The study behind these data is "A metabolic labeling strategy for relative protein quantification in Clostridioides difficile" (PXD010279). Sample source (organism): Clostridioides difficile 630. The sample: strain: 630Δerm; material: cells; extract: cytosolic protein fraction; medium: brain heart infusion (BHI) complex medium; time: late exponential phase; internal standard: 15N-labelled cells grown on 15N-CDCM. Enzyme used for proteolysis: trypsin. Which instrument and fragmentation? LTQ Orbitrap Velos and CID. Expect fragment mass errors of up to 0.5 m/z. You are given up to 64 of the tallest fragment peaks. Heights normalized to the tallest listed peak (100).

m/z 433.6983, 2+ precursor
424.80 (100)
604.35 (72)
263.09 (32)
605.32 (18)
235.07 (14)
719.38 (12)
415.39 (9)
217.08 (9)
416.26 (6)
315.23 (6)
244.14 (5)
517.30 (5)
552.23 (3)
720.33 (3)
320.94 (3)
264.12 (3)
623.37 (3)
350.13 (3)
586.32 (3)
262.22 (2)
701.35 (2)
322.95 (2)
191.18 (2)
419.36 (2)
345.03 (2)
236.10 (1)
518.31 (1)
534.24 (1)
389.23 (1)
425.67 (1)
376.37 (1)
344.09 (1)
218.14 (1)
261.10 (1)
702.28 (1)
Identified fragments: 604.35 y(5), 263.09 b(2), 244.14 y(2)-NH3, 586.32 y(5)-H2O, 235.07 a(2), 424.80 precursor-H2O(2+), 605.32 y(5) M+1
Proposed peptide: DFIDDNK
Confidence: high
Precursor error: +0.3 ppm
Bond coverage: 1 of 6
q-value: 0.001
Observed mass: 865.382 Da